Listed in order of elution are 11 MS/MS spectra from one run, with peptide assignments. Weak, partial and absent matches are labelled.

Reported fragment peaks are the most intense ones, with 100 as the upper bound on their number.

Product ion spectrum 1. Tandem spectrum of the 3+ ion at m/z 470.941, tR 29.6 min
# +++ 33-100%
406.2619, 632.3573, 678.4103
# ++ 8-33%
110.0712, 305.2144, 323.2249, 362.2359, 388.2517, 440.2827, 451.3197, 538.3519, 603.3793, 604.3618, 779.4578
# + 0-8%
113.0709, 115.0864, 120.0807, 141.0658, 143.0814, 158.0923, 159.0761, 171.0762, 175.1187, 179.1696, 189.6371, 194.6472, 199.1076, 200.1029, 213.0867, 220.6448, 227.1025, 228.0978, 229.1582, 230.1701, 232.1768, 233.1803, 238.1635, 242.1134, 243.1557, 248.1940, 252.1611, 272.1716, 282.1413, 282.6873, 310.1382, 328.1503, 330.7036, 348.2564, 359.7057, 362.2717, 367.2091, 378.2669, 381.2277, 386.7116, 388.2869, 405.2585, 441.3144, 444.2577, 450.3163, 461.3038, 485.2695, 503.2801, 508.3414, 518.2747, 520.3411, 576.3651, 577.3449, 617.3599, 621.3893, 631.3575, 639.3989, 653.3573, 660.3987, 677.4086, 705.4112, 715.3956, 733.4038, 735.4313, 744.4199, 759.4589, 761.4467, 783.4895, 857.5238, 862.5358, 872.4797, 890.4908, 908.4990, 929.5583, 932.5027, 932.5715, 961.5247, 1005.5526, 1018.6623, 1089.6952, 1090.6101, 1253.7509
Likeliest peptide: [TMTpro]-TPETGT[Dehydrated]SK[TMTpro]
P(correct): 85%
Protein: Amino acid transporter (Slc1a4, A6JQ21); Observed mass: 1409.801 Da
Peak identities: 113.0709 is internal-GT[Dehydrated]-CO, 141.0658 is internal-GT[Dehydrated], 143.0814 is internal-T[Dehydrated]S-CO, 159.0761 is internal-TG, 171.0762 is internal-T[Dehydrated]S, 199.1076 is internal-PE-CO, 227.1025 is internal-PE, 228.0978 is internal-GT[Dehydrated]S, 242.1134 is internal-TGT[Dehydrated], 305.2144 is whole tag, 310.1382 is internal-PET-H2O, 328.1503 is internal-PET, 330.7036 is y4-H2O++, 378.2669 is a1, 381.2277 is y5-H2O++, 406.2619 is b1, 451.3197 is y1, 503.2801 is y7++, 520.3411 is y2-H2O, 538.3519 is y2, 603.3793 is y3-H2O, 604.3618 is a3, 621.3893 is y3, 632.3573 is b3, 660.3987 is y4-H2O, 678.4103 is y4, 705.4112 is a4, 715.3956 is b4-H2O, 733.4038 is b4, 761.4467 is y5-H2O, 779.4578 is y5, 890.4908 is y6-H2O, 908.4990 is y6, 1005.5526 is y7

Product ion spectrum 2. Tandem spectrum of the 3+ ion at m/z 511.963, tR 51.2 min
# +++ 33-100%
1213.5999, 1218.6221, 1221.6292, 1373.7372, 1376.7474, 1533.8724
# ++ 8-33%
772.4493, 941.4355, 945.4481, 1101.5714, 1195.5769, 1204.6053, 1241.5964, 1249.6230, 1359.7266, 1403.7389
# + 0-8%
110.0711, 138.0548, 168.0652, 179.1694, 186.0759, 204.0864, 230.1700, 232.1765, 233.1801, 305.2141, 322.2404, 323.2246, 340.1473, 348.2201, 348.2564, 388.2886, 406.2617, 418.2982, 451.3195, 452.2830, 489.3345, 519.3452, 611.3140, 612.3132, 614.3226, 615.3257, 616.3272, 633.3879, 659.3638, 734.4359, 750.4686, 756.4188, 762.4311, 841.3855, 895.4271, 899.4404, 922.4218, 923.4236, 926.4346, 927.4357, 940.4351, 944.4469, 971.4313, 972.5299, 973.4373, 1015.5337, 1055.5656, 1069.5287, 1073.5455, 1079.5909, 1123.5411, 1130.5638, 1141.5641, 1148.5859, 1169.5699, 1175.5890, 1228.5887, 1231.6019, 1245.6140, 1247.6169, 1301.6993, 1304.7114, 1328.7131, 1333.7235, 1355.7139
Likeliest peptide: [TMTpro]-TINELGEK[TMTpro] and a sodium ion in place of a proton (+21.982 Da), position not fixed by the fragments
P(correct): 40%
Observed mass: 1532.867 Da
Peak identities: 305.2141 is whole tag, 406.2617 is b1, 451.3195 is y1, 519.3452 is b2, 633.3879 is b3, 659.3638 is y3, 734.4359 is a4, 762.4311 is b4, 772.4493 is y4, 1015.5337 is y6, 1533.8724 is precursor

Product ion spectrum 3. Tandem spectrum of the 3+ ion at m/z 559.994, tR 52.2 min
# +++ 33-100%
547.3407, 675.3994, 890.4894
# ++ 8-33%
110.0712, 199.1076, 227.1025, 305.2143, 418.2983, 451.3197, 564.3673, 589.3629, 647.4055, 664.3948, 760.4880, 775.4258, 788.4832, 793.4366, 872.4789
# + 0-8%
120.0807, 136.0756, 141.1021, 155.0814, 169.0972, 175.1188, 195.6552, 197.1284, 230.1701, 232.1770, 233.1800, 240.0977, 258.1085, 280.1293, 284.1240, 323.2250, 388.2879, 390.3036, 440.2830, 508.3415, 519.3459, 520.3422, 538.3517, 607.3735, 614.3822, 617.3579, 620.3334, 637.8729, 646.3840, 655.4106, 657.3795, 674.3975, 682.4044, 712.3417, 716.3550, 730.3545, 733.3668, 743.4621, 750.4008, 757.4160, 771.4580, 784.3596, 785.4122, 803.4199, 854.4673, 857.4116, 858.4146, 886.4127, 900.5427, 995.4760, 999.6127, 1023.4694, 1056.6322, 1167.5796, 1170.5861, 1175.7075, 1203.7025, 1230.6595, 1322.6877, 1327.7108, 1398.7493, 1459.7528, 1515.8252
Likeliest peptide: not identified
Observed mass: 1676.960 Da

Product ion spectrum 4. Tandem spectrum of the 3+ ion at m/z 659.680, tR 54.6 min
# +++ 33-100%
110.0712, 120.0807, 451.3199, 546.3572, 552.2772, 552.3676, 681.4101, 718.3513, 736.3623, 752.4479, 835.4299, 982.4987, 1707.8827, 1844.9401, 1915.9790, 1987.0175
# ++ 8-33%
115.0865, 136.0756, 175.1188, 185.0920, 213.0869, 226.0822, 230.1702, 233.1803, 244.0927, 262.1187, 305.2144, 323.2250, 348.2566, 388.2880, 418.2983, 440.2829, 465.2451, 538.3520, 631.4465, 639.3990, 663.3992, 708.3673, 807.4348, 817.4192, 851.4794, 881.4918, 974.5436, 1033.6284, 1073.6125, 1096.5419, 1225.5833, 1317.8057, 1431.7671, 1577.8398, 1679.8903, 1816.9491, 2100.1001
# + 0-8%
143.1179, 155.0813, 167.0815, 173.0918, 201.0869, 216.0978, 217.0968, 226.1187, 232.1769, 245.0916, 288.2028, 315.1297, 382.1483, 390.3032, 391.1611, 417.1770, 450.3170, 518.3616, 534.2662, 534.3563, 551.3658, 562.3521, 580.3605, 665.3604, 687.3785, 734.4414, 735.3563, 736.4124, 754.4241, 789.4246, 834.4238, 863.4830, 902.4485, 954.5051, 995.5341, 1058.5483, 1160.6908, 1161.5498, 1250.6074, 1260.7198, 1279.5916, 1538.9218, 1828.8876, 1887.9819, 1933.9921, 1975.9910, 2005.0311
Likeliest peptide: [TMTpro]-C[Carbamidomethyl]SPSVFNEAETK[TMTpro]
P(correct): 99%
Protein: Kinesin heavy chain isoform 5C (Kif5c, P56536); Observed mass: 1976.018 Da
Peak identities: 120.0807 is F immonium, 167.0815 is internal-SP-H2O, 173.0918 is internal-EA-CO, 185.0920 is internal-SP, 201.0869 is internal-EA, 216.0978 is internal-NE-CO, 226.0822 is internal-NE-H2O, 244.0927 is internal-NE, 262.1187 is internal-FN, 305.2144 is whole tag, 315.1297 is internal-NEA, 391.1611 is internal-FNE, 451.3199 is y1, 465.2451 is b1, 534.2662 is b2-H2O, 534.3563 is y2-H2O, 552.2772 is b2, 552.3676 is y2, 663.3992 is y3-H2O, 681.4101 is y3, 708.3673 is a4, 718.3513 is b4-H2O, 734.4414 is y4-H2O, 736.3623 is b4, 752.4479 is y4, 807.4348 is a5, 817.4192 is b5-H2O, 835.4299 is b5, 863.4830 is y5-H2O, 881.4918 is y5, 954.5051 is a6, 982.4987 is b6, 995.5341 is y6, 1096.5419 is b7, 1225.5833 is b8, 1279.5916 is b9-NH3

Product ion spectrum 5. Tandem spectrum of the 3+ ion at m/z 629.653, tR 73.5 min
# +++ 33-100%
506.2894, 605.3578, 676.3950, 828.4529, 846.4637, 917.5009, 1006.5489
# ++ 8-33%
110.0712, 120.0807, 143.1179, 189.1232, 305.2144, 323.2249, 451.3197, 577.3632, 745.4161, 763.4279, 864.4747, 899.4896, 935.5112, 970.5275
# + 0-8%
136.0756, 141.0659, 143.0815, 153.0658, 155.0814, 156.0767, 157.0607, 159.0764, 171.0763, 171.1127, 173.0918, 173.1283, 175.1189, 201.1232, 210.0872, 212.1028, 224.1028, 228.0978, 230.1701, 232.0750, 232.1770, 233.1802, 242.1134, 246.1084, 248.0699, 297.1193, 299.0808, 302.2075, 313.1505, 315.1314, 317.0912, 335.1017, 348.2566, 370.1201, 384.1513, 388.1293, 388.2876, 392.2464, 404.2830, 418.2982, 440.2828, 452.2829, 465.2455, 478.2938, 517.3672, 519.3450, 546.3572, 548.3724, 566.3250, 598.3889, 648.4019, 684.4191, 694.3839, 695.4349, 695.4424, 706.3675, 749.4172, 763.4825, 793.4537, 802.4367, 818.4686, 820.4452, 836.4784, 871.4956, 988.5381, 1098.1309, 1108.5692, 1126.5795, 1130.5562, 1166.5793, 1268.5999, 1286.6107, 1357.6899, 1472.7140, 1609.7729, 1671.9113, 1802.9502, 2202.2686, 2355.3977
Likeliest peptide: [TMTpro]-SNVASTAAC[Carbamidomethyl]SSASSLGL
P(correct): 99%
Protein: Alpha-internexin (Ina, P23565); Observed mass: 1885.937 Da
Peak identities: 141.0659 is internal-AS-H2O, 143.0815 is internal-AA, 155.0814 is internal-TA-H2O, 159.0764 is internal-AS, 171.1127 is y2-H2O, 173.0918 is internal-TA, 173.1283 is internal-SL-CO, 189.1232 is y2, 201.1232 is internal-SL, 228.0978 is internal-SSA-H2O, 232.0750 is internal-AC[Carbamidomethyl], 246.1084 is internal-SSA, 248.0699 is internal-C[Carbamidomethyl]S, 302.2075 is y3, 305.2144 is whole tag, 317.0912 is internal-C[Carbamidomethyl]SS-H2O, 335.1017 is internal-C[Carbamidomethyl]SS, 392.2464 is b1, 478.2938 is a2, 506.2894 is b2, 577.3632 is a3, 605.3578 is b3, 648.4019 is a4, 676.3950 is b4, 745.4161 is b5-H2O, 763.4279 is b5, 836.4784 is a6, 846.4637 is b6-H2O, 864.4747 is b6, 917.5009 is b7-H2O, 935.5112 is b7, 988.5381 is b8-H2O, 1006.5489 is b8, 1166.5793 is b9

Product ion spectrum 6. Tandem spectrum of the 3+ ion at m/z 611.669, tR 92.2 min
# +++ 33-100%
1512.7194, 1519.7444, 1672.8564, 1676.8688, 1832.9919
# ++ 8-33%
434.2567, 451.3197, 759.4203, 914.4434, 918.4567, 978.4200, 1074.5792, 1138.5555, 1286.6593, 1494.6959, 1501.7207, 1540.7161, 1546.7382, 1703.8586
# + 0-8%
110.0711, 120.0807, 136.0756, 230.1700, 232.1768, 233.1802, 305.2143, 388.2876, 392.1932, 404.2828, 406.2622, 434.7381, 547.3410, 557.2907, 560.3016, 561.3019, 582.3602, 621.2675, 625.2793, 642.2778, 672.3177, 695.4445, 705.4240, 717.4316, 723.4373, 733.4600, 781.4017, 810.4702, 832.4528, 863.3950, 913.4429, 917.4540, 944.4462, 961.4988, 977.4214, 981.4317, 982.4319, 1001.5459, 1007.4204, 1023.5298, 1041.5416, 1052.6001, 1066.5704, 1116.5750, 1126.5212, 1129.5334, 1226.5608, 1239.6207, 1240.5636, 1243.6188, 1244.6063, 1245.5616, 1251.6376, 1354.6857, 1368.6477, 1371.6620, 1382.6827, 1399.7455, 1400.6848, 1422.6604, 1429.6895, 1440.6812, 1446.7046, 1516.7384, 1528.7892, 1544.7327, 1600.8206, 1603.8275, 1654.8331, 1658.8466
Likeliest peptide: [TMTpro]-ELPDLEDLMK[TMTpro] with a sodium ion in place of a proton (+21.982 Da); the site is not settled
P(correct): 90%
Observed mass: 1831.985 Da
Peak identities: 305.2143 is whole tag, 406.2622 is a1, 434.2567 is b1, 451.3197 is y1, 547.3410 is b2, 582.3602 is y2, 695.4445 is y3, 759.4203 is b4, 832.4528 is y4, 961.4988 is y5, 1001.5459 is b6, 1074.5792 is y6, 1138.5555 is b7, 1251.6376 is b8, 1286.6593 is y8, 1354.6857 is a9, 1382.6827 is b9, 1399.7455 is y9, 1832.9919 is precursor

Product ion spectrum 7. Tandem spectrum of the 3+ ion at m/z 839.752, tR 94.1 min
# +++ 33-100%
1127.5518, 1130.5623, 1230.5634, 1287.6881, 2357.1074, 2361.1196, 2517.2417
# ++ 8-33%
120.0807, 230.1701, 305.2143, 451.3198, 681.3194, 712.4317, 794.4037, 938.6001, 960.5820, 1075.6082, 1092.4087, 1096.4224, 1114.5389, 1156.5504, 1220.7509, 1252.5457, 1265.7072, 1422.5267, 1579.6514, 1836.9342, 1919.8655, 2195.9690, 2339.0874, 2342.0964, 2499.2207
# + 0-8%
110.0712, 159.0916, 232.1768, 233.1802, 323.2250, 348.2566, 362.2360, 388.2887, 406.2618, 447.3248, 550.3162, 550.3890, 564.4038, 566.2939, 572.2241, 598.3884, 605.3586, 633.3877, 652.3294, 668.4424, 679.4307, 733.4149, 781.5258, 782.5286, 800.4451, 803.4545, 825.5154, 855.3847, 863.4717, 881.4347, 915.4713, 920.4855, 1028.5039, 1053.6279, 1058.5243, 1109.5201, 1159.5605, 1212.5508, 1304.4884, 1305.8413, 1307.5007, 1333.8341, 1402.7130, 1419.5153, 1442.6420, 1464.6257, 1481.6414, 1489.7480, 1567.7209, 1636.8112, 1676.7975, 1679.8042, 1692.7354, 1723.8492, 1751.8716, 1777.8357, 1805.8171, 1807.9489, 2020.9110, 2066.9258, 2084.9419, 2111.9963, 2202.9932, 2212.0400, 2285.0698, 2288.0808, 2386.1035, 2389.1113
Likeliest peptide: [TMTpro]-TC[Carbamidomethyl]DISFSDPDDLLNFK[TMTpro] + a sodium ion in place of a proton (+21.982 Da) (site open)
P(correct): 90%
Observed mass: 2516.234 Da
Peak identities: 120.0807 is F immonium, 305.2143 is whole tag, 406.2618 is b1, 451.3198 is y1, 566.2939 is b2, 598.3884 is y2, 681.3194 is b3, 712.4317 is y3, 794.4037 is b4, 825.5154 is y4, 881.4347 is b5, 938.6001 is y5, 1028.5039 is b6, 1075.6082 is y6, 1212.5508 is b8-H2O, 1230.5634 is b8, 1287.6881 is y8, 1402.7130 is y9, 1442.6420 is b10, 1489.7480 is y10, 1579.6514 is b11, 1636.8112 is y11, 1692.7354 is b12, 1723.8492 is y12, 1777.8357 is a13, 1805.8171 is b13, 1836.9342 is y13, 1919.8655 is b14, 2066.9258 is b15, 2111.9963 is y15, 2517.2417 is precursor

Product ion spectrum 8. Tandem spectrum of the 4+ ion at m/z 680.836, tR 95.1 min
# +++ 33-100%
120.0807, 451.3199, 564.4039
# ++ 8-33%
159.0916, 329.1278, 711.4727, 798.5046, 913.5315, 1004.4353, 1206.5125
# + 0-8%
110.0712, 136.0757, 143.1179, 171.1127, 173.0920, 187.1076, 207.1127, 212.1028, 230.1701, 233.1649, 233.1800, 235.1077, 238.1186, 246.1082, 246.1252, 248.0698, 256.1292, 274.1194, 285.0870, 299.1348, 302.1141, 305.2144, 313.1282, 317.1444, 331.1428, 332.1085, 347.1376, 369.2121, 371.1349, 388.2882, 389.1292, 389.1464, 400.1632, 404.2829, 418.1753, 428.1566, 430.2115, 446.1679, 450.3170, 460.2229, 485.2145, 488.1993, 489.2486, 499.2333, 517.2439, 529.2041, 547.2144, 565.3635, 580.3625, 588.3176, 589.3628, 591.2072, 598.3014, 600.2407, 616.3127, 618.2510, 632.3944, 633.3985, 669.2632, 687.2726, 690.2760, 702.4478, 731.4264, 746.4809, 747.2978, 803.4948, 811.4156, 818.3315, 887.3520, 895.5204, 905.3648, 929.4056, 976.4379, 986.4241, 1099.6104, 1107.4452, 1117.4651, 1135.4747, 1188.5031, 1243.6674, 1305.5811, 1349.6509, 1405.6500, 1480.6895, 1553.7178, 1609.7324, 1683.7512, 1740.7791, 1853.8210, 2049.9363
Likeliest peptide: VSC[Carbamidomethyl]LGVTDDGMAVATGSWDSFLK[TMTpro]
P(correct): 99%
Observed mass: 2719.315 Da
Peak identities: 120.0807 is F immonium, 143.1179 is internal-LG-CO, 159.0916 is W immonium, 171.1127 is internal-LG, 173.0920 is internal-AT, 187.1076 is b2, 207.1127 is internal-SF-CO, 235.1077 is internal-SF, 246.1082 is internal-TGS, 246.1252 is internal-C[Carbamidomethyl]L-CO, 248.0698 is internal-SC[Carbamidomethyl], 274.1194 is internal-C[Carbamidomethyl]L, 302.1141 is internal-WD, 305.2144 is whole tag, 317.1444 is internal-ATGS, 329.1278 is b3-H2O, 331.1428 is internal-C[Carbamidomethyl]LG, 332.1085 is internal-TDD, 347.1376 is b3, 371.1349 is internal-SWD-H2O, 389.1292 is internal-TDDG, 389.1464 is internal-SWD, 418.1753 is internal-SC[Carbamidomethyl]LG, 430.2115 is internal-C[Carbamidomethyl]LGV, 446.1679 is internal-GSWD, 451.3199 is y1, 460.2229 is b4, 489.2486 is a5, 499.2333 is b5-H2O, 517.2439 is b5, 564.4039 is y2, 588.3176 is a6, 598.3014 is b6-H2O, 616.3127 is b6, 711.4727 is y3, 798.5046 is y4, 895.5204 is y5-H2O, 913.5315 is y5, 929.4056 is b9-H2O, 976.4379 is a10, 986.4241 is b10-H2O, 1004.4353 is b10, 1099.6104 is y6, 1117.4651 is b11-H2O, 1135.4747 is b11, 1188.5031 is b12-H2O, 1206.5125 is b12, 1243.6674 is y8, 1305.5811 is b13

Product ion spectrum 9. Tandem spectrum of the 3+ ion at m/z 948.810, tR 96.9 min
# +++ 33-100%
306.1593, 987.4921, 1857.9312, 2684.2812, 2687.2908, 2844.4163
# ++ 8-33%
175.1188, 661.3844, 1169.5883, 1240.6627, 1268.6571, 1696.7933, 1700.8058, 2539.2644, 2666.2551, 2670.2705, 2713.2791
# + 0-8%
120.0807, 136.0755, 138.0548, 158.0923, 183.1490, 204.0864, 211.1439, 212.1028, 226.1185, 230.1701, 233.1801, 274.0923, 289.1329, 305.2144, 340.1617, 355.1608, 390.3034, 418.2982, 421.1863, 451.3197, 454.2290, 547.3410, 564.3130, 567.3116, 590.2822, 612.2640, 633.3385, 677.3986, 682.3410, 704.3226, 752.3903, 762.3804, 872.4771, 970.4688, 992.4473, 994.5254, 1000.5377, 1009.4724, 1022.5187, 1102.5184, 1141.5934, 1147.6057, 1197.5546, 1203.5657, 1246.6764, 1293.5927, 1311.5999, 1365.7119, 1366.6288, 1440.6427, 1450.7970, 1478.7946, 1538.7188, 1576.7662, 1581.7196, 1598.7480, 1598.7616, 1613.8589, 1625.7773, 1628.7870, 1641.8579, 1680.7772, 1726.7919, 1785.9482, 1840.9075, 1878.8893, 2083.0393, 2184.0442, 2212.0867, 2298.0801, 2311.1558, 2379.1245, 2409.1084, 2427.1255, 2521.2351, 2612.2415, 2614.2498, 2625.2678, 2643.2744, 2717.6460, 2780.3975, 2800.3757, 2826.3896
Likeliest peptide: no confident match
Observed mass: 2843.408 Da

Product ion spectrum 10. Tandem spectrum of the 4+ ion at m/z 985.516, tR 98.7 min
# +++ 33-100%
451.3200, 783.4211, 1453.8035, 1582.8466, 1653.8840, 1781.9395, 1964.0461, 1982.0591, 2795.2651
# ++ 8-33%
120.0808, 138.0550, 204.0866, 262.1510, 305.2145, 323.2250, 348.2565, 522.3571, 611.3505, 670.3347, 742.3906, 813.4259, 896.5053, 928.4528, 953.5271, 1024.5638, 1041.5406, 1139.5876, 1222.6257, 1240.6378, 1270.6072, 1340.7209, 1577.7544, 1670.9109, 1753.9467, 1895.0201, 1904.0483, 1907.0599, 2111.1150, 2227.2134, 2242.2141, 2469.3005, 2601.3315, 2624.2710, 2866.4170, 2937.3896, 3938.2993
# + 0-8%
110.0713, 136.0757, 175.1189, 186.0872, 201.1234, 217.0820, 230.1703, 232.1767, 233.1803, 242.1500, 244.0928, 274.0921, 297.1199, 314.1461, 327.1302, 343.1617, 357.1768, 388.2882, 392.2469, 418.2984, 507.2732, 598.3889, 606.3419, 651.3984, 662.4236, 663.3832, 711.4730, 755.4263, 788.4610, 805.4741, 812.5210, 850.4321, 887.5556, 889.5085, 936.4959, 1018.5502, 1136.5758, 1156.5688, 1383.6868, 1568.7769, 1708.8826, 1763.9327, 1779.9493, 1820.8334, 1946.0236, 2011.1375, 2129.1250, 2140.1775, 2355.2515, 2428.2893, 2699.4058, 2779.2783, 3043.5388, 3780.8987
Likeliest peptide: [TMTpro]-K[TMTpro]ESEEELEAQISFLQGQLNDLDAMC[Carbamidomethyl]K[TMTpro] at M+1
P(correct): 99%
Observed mass: 3938.035 Da (M+1 peak)
Peak identities: 120.0808 is F immonium, 186.0872 is internal-QG, 201.1234 is internal-IS, 217.0820 is internal-ES, 242.1500 is internal-QI, 305.2145 is whole tag, 314.1461 is internal-QGQ, 343.1617 is internal-LND, 451.3200 is y1, 606.3419 is b5++, 611.3505 is y2, 742.3906 is y3, 813.4259 is y4, 928.4528 is y5, 1041.5406 is y6, 1156.5688 is y7, 1270.6072 is y8, 1340.7209 is b6, 1383.6868 is y9, 1453.8035 is b7, 1568.7769 is y11, 1582.8466 is b8, 1653.8840 is b9, 1753.9467 is a10, 1763.9327 is b10-H2O, 1781.9395 is b10, 1895.0201 is b11, 1964.0461 is b12-H2O, 1982.0591 is b12, 2111.1150 is b13-H2O, 2129.1250 is b13, 2242.2141 is b14

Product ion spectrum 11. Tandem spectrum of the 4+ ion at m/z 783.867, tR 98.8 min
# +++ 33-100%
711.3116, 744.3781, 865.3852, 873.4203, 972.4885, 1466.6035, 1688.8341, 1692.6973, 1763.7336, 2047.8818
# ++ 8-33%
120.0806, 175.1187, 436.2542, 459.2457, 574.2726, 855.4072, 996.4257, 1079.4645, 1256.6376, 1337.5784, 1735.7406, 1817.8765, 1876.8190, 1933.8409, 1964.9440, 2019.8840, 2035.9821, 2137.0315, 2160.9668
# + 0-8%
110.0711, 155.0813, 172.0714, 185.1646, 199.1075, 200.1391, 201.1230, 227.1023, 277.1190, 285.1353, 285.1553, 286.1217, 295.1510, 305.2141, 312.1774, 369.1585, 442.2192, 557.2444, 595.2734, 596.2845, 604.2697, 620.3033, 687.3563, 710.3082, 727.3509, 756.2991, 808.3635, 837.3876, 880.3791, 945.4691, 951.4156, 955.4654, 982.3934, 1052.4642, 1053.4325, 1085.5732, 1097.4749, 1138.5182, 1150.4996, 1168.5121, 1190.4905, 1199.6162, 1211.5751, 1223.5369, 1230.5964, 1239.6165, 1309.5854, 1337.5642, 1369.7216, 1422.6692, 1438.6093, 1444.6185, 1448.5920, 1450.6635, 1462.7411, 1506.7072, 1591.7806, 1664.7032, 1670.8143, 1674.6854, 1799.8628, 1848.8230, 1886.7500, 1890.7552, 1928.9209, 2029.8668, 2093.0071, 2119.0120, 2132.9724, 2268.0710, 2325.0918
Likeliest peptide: [TMTpro]-MC[Carbamidomethyl]DPGMTAFEPEALGNLVEGLDFHR with a sodium ion in place of a proton (+21.982 Da) (unlocalised)
P(correct): 90%
Protein: Calcium/calmodulin-dependent protein kinase type II subunit alpha (Camk2a, P11275); Observed mass: 3131.439 Da
Peak identities: 110.0711 is H immonium, 120.0806 is F immonium, 155.0813 is internal-PG, 172.0714 is internal-GN, 175.1187 is y1, 199.1075 is internal-EP-CO, 227.1023 is internal-EP, 277.1190 is internal-FE, 285.1353 is internal-FH, 285.1553 is internal-LGN, 286.1217 is internal-PGM, 295.1510 is y2-NH3, 305.2141 is whole tag, 312.1774 is y2, 436.2542 is b1, 442.2192 is y3-NH3, 459.2457 is y3, 557.2444 is y4-NH3, 574.2726 is y4, 596.2845 is b2, 604.2697 is internal-PE[Cation:Na]ALGN, 620.3033 is y11-NH3++, 687.3563 is y5, 711.3116 is b3, 727.3509 is y6-NH3, 744.3781 is y6, 808.3635 is b4, 837.3876 is a5, 855.4072 is y7-H2O, 865.3852 is b5, 873.4203 is y7, 955.4654 is y8-NH3, 972.4885 is y8, 996.4257 is b6, 1079.4645 is b7-H2O, 1085.5732 is y9, 1097.4749 is b7, 1150.4996 is b8-H2O, 1168.5121 is b8, 1199.6162 is y10, 1211.5751 is y22++, 1239.6165 is y11-NH3, 1256.6376 is y11, 1369.7216 is y12, 1444.6185 is b10, 1591.7806 is y14, 1664.7032 is a12, 1670.8143 is y15-H2O, 1674.6854 is b12-H2O, 1688.8341 is y15, 1692.6973 is b12, 1735.7406 is a13, 1763.7336 is b13, 1799.8628 is y16-H2O, 1817.8765 is y16, 1848.8230 is a14, 1876.8190 is b14, 1933.8409 is b15, 1964.9440 is y17, 2019.8840 is a16, 2029.8668 is b16-H2O, 2035.9821 is y18, 2047.8818 is b16, 2119.0120 is y19-H2O, 2132.9724 is a17, 2137.0315 is y19, 2160.9668 is b17, 2268.0710 is y20, 2325.0918 is y21

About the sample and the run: Species sampled: Rattus norvegicus. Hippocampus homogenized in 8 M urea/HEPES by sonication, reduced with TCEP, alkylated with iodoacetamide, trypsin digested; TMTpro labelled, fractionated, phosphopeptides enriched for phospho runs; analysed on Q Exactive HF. Sample conditions: material: hippocampus; time: aged (70 weeks old at start); tmt mix: ethanol gavage and water gavage rats; fraction: 23. Proteins were cut into peptides with trypsin. Measurements were performed with Q Exactive HF as the instrument.